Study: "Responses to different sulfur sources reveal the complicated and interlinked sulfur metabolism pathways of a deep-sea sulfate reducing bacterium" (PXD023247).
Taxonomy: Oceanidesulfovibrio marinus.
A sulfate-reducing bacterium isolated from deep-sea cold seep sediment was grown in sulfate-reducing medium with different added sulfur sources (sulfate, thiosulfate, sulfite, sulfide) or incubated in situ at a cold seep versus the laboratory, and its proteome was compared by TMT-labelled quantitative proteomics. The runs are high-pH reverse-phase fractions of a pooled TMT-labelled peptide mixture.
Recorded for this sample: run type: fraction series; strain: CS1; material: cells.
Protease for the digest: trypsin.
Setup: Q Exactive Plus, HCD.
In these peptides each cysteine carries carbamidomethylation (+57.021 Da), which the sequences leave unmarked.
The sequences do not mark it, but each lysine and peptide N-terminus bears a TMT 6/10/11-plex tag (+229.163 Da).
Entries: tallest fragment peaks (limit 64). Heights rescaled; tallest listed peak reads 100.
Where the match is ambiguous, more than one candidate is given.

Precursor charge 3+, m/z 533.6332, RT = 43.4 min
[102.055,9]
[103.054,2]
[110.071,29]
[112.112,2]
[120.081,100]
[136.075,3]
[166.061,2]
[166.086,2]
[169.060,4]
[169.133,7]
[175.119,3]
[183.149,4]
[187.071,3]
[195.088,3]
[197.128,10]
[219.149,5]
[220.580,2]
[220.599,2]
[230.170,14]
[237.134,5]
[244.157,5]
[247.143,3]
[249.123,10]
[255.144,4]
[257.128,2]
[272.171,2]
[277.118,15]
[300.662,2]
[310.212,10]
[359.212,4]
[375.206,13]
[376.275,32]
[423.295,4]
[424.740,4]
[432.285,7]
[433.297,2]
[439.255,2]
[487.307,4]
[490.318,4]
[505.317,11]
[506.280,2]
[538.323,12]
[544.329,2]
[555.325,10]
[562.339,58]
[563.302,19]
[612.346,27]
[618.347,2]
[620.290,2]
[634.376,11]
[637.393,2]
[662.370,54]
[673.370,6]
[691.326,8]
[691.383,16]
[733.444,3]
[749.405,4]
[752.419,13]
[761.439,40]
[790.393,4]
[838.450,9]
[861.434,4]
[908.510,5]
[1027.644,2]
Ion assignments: 120.081 (imm(F)) | 562.339 (y3) | 662.370 (b4) | 761.439 (b5) | 376.275 (y1) | 563.302 (b3) | 691.383 (y4) | 277.118 (internal FE) | 230.170 (tag ion) | 634.376 (a4) | 505.317 (y2) | 249.123 (internal FE-CO) | 838.450 (y5) | 102.055 (imm(E)) | 673.370 (y4-H2O) | 908.510 (b6) | 219.149 (internal VF-CO) | 244.157 (y2-H2O 2+) | 169.060 (internal EG-H2O) | 359.212 (b1) | 487.307 (y2-H2O) | 733.444 (a5) | 187.071 (internal EG) | 247.143 (internal VF) | 544.329 (y3-H2O) | 506.280 (b2)
Top hit: EFGVVFEGEK, probability 99%
Chemical formula: C69[13C]8H117N13[15N]2O21
Calculated mass: 1597.8758 Da
Precursor error: +1.3 ppm
Intensity explained: 67%
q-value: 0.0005
Protein: DUF4198 domain-containing protein (DQK91_11590, A0A6P1ZI31)
Position in protein: 63-72
Protein's organism: Oceanidesulfovibrio marinus
Observed mass: 1597.878 Da
Residues whose order the peaks leave open: none